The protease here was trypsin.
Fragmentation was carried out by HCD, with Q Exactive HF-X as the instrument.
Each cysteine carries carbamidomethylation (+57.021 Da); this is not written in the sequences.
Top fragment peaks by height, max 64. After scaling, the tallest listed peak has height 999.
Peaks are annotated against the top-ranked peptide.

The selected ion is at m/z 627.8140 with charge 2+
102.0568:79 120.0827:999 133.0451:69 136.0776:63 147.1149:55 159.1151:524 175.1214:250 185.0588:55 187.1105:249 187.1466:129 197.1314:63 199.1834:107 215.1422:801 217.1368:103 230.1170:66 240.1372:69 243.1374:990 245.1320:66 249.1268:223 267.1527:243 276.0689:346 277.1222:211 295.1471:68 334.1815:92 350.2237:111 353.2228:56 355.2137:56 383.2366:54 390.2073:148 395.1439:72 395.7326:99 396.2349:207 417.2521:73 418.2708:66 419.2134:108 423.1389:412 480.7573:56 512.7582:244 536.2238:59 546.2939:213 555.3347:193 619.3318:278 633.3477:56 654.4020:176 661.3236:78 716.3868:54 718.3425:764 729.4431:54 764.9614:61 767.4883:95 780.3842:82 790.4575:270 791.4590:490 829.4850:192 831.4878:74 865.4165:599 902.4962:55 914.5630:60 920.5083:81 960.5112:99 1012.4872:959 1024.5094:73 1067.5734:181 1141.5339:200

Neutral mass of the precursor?
1253.613 Da; that is (m/z − 1.00728) times 2.

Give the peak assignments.
102.0568: imm(E); 120.0827: imm(F); 175.1214: y1; 215.1422: a2; 243.1374: b2; 249.1268: internal EF-CO; 267.1527: internal FF-CO; 277.1222: internal EF; 295.1471: internal FF; 390.2073: b3; 417.2521: y3; 546.2939: y4; 661.3236: y5; 718.3425: y6; 865.4165: y7; 1012.4872: y8; 1141.5339: y9

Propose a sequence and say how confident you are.
IEFFGDEIER
ID confidence: firm
Alternatives: none close

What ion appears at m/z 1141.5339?
The identity of the m/z 1141.5339 peak is y9: the last 9 residues (EFFGDEIER), charge 1+.